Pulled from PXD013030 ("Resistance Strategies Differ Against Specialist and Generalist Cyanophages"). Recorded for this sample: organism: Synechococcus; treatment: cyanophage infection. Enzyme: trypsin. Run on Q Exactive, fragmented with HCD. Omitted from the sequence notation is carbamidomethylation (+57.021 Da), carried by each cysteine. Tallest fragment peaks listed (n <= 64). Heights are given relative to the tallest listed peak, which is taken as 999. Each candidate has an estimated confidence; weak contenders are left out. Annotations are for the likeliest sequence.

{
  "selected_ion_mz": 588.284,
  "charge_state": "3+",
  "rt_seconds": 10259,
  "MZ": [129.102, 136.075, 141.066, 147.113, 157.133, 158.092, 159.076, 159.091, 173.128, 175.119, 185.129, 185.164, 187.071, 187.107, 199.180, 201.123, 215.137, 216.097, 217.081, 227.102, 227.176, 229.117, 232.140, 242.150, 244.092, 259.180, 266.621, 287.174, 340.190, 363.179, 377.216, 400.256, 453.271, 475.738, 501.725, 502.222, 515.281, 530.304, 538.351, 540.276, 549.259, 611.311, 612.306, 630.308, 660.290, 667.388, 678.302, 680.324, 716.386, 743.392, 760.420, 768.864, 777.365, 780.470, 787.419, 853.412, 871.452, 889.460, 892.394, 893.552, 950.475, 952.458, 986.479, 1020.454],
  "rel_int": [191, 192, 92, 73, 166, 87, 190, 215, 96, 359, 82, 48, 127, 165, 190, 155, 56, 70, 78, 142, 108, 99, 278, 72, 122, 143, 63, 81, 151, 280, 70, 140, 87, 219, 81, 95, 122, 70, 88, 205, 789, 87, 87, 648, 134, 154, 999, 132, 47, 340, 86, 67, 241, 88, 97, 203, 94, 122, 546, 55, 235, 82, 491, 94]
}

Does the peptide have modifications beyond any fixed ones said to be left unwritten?
None to report.

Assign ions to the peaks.
y1+ at 175.12 | y2+ at 232.14 | y3+ at 363.18 | y4+ at 549.26 | y5+ at 678.30 | y6+ at 777.37 | y7+ at 892.39 | y8+ at 1020.45 | b3+ at 287.17 | b4+ at 400.26 | b5+ at 515.28 | b6+ at 630.31 | b7+ at 743.39 | b8+ at 871.45 | b9+ at 986.48 | y1-NH3+ at 158.09 | y4-NH3++ at 266.62 | y5-H2O+ at 660.29 | y8-H2O++ at 501.73 | y8-NH3++ at 502.22 | a3+ at 259.18 | int. SA-H2O at 141.07 | int. AI-CO at 157.13 | int. SA at 159.08 | int. AI at 185.13 | int. ID-CO at 201.12 | int. QD-CO at 216.10 | int. ID at 229.12 | int. LQ at 242.15 | int. QD at 244.09 | imm W at 159.09

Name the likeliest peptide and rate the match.
KSAIDDLQDVEWMGR
Match confidence: 99%
Close rivals: none close

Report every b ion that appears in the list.
b3, b4, b5, b6, b7, b8 and b9.

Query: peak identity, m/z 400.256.
The identity of the m/z 400.256 peak is b4+: the first 4 residues (KSAI), charge 1+.